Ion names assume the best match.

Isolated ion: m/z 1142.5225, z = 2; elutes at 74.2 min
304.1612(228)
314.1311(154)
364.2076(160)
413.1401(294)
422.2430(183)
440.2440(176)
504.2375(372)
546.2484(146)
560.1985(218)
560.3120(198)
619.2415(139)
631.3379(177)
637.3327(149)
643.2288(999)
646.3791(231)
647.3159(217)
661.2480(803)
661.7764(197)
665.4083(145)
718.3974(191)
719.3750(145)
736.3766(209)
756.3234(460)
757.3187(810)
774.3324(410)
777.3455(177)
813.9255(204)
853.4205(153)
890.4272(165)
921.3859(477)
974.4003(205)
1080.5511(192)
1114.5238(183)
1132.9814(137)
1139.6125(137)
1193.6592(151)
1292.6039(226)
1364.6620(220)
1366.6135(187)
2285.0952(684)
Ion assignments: 643.23 (b6-H2O), 757.32 (b7-NH3), 661.25 (b6), 921.39 (b8), 756.32 (b7-H2O), 774.33 (b7), 304.16 (y2), 1292.60 (y12), 560.20 (b5)
Assignment: [-17.0265]-QEGDFTLFAPTDEAFAGLSER 90%
PTMs: cyclisation to pyroglutamate on the N-terminus; Mass error: -1.2 ppm; Bond coverage: 6 of 20; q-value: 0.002; Precursor neutral mass: 2283.030 Da; Stretches of unproven order: Q1-F5, P10-S19, E20-R21

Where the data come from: The study characterises the host–parasite interface between Ligula intestinalis plerocercoids and their fish host, the common bream. Proteomes of tegumental washes from the parasite surface and of body cavity washes from infected and uninfected bream were compared, with each sample run in duplicate. Conditions of this sample: extract: PBS wash with protease inhibitors. Digestion was done with trypsin. MS instrument: timsTOF Pro.